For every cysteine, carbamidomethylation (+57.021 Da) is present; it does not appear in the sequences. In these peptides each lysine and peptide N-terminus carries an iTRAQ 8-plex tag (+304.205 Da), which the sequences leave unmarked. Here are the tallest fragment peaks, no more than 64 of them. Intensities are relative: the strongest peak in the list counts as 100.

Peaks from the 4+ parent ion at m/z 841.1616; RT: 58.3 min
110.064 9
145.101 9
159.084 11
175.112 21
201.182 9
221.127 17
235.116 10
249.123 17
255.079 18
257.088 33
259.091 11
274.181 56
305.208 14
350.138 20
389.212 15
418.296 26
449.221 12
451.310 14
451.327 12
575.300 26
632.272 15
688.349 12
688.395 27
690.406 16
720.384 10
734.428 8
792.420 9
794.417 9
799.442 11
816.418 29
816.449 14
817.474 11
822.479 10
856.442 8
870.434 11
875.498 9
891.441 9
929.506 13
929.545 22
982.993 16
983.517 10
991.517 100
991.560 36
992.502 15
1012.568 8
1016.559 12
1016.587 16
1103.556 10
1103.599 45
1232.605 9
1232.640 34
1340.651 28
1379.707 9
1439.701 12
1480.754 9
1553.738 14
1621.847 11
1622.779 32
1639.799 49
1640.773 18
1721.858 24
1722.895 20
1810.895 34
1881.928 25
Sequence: ISGGAWDPHDVNSVAATFESSLQLWDVR - 99%
Modified residues: only the fixed ones | Molecular formula: C143[13C]7H225N40[15N]O47 | Monoisotopic mass: 3360.6682 Da | Mass error: -15.1 ppm | Explained intensity: 48% | Backbone bonds with an ion: 18 of 27 | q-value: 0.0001 | Observed mass: 3360.617 Da | Order not fixed by the main ion series: S2-A5, W6-D7, P8-D10, Q23-L24, D26-R28
Marked peaks:
110.064 9 unknown
145.101 9 unknown
159.084 11 unknown
175.112 21 unknown
201.182 9 unknown
221.127 17 internal TF-CO
235.116 10 unknown
249.123 17 internal TF
255.079 18 unknown
257.088 33 unknown
259.091 11 unknown
274.181 56 unknown
305.208 14 unknown
350.138 20 unknown
389.212 15 y3+
418.296 26 b1+
449.221 12 unknown
451.310 14 unknown
451.327 12 unknown
575.300 26 y4+
632.272 15 unknown
688.349 12 unknown
688.395 27 unknown
690.406 16 b5+
720.384 10 unknown
734.428 8 unknown
792.420 9 unknown
794.417 9 unknown
799.442 11 unknown
816.418 29 unknown
816.449 14 y6+
817.474 11 unknown
822.479 10 unknown
856.442 8 unknown
870.434 11 b14++
875.498 9 unknown
891.441 9 y23+++
929.506 13 y7+
929.545 22 unknown
982.993 16 b17-H2O++
983.517 10 unknown
991.517 100 b7+
991.560 36 unknown
992.502 15 unknown
1012.568 8 unknown
1016.559 12 y8+
1016.587 16 unknown
1103.556 10 unknown
1103.599 45 y9+
1232.605 9 unknown
1232.640 34 y10+
1340.651 28 b10+
1379.707 9 y11+
1439.701 12 b11+
1480.754 9 y12+
1553.738 14 b12+
1621.847 11 unknown
1622.779 32 b13-H2O+
1639.799 49 unknown
1640.773 18 b13+
1721.858 24 y15+
1722.895 20 unknown
1810.895 34 b15+
1881.928 25 b16+

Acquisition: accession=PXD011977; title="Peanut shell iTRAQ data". The sample material stems from Arachis hypogaea. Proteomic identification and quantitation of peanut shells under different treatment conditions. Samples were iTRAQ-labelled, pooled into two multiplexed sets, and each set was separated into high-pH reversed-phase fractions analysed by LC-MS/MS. Sample conditions: run type: fraction series; material: shell; extract: high-pH reversed-phase peptide fraction; itraq channels: mixed treatment conditions. The peptides result from digestion with trypsin. MS/MS acquired on TripleTOF 5600.